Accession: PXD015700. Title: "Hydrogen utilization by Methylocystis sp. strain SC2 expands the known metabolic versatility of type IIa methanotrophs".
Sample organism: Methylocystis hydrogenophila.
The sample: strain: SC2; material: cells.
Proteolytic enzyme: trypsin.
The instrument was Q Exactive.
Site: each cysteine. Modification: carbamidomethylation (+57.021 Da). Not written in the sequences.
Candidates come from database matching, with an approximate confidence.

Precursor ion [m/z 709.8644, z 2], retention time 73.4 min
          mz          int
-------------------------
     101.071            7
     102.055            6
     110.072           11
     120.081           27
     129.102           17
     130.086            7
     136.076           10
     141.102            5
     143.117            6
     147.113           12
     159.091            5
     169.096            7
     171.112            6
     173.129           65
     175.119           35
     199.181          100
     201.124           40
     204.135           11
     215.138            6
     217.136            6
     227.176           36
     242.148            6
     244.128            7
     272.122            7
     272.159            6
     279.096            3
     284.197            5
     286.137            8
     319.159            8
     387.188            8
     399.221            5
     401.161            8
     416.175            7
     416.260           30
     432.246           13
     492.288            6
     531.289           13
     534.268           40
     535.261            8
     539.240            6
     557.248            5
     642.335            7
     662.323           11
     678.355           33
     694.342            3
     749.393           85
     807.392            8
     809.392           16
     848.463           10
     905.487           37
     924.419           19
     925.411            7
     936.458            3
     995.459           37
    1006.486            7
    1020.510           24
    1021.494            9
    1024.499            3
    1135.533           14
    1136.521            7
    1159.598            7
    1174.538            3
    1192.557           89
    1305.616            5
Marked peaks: [(120.08, "Imm-F"), (143.12, "internal LG-CO"), (171.11, "internal LG"), (175.12, "y1"), (199.18, "a2"), (227.18, "b2"), (242.15, "internal AAV"), (272.12, "internal DGV"), (284.20, "b3"), (286.14, "internal LGD"), (399.22, "b4"), (416.26, "y4"), (531.29, "y5"), (678.36, "y6"), (749.39, "y7"), (848.46, "y8"), (905.49, "y9"), (1020.51, "y10"), (1135.53, "y11"), (1174.54, "y12-H2O"), (1192.56, "y12")]
Ranked matches:
  LLGDDGVAFDAAVR [very high]
Molecular formula: C62H99N17O21 | Monoisotopic mass: 1417.7201 Da | Precursor error: -4.2 ppm | Backbone bonds with an ion: 10 of 13 | Neutral mass: 1417.714 Da | Order not fixed by the main ion series: A11-V13